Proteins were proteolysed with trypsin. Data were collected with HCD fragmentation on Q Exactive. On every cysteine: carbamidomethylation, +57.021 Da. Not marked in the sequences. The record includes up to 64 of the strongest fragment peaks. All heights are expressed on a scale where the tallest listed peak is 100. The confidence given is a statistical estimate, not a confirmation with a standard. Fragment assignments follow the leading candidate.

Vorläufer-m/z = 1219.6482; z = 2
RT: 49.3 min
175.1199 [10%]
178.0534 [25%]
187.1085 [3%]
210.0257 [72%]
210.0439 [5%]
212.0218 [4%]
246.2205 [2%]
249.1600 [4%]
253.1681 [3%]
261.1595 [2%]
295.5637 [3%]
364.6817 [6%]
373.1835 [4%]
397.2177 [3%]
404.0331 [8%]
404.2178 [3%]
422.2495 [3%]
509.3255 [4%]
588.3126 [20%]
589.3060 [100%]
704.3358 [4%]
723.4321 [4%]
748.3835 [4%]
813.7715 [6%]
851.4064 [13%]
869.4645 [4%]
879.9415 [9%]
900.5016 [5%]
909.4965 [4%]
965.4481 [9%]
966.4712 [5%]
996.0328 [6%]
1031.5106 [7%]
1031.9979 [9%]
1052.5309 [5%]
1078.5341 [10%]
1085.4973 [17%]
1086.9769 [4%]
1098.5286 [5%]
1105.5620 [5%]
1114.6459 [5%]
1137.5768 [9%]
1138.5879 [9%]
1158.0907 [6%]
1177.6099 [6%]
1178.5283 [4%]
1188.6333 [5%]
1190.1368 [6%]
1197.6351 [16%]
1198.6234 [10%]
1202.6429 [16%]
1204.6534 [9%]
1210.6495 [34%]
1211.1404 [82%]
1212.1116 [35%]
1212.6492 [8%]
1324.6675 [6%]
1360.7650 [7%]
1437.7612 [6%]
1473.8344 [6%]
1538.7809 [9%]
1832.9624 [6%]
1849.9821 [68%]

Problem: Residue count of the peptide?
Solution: 22 residues in total.

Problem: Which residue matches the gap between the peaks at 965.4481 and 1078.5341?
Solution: The residue mass of leucine or isoleucine (L/I) is 113.0841, which matches the gap of 113.0860.

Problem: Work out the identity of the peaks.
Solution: 175.1199 -> y1; 589.3060 -> y5; 704.3358 -> y6; 851.4064 -> y7; 965.4481 -> y8; 1078.5341 -> y9; 1177.6099 -> y10; 1324.6675 -> y11; 1437.7612 -> y12; 1538.7809 -> y13; 588.3126 -> b6; 900.5016 -> b9; 1360.7650 -> b13; 1473.8344 -> b14; 1849.9821 -> b17; 373.1835 -> y3-NH3; 1832.9624 -> b17-NH3; 1210.6495 -> prec-H2O++; 1211.1404 -> prec-NH3++; 261.1595 -> int. LF

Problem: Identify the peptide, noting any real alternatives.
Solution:
1. SSSGLRPSKTLFVINFDAQNTR (prob. 99%)

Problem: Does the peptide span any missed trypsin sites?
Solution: missed=1; after K9.